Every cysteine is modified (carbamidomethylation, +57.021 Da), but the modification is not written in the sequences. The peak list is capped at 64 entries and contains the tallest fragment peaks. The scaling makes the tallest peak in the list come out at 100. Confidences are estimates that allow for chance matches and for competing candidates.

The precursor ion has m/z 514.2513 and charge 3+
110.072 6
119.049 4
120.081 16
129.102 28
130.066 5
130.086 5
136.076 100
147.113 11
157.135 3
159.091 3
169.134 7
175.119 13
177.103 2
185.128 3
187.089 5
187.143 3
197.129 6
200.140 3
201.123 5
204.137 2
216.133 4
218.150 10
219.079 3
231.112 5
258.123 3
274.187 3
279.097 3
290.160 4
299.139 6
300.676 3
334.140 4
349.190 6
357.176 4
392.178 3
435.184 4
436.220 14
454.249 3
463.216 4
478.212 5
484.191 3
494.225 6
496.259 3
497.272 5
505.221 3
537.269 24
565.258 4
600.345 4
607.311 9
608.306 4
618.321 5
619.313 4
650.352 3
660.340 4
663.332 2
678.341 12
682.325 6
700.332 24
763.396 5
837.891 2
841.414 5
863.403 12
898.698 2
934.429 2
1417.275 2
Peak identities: [(147.113, "y1+ +K"), (218.150, "y2+ +A"), (349.190, "y3+ +M"), (436.220, "y4+ +S"), (537.269, "y5+ +T"), (700.332, "y6+ +Y"), (863.403, "y7+ +Y"), (934.429, "y8+ +A"), (216.133, "b2+ +SK"), (494.225, "b4+ +YD"), (607.311, "b5+ +L"), (678.341, "b6+ +A"), (841.414, "b7+ +Y"), (129.102, "y1-H2O+"), (130.086, "y1-NH3+"), (200.140, "y2-H2O+"), (201.123, "y2-NH3+"), (682.325, "y6-H2O+"), (660.340, "b6-H2O+"), (650.352, "a6+"), (157.135, "internal-LA-CO"), (185.128, "internal-LA"), (219.079, "internal-SM"), (279.097, "internal-YD"), (392.178, "internal-YDL"), (463.216, "internal-YDLA"), (136.076, "immonium Y")]
Best match: SKYDLAYYTSMAK (0.99)
Modified residues: none; Calculated mass: 1539.7279 Da; Mass error: +2.7 ppm; Cleavages seen: 10 of 12; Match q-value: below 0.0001; Protein: Pyruvate carboxylase (BATR1942_05205, A0ABM5LVT0); Residues the ladder does not order: S1-K2, Y3-D4

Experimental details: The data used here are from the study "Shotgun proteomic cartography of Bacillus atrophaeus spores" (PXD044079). Taxon: Bacillus atrophaeus ATCC 9372. The sample: strain: ATCC 9372; material: spores; extract: SDS-PAGE single band, trypsin digest. The protease here was trypsin. Instrument for these spectra: Q Exactive HF.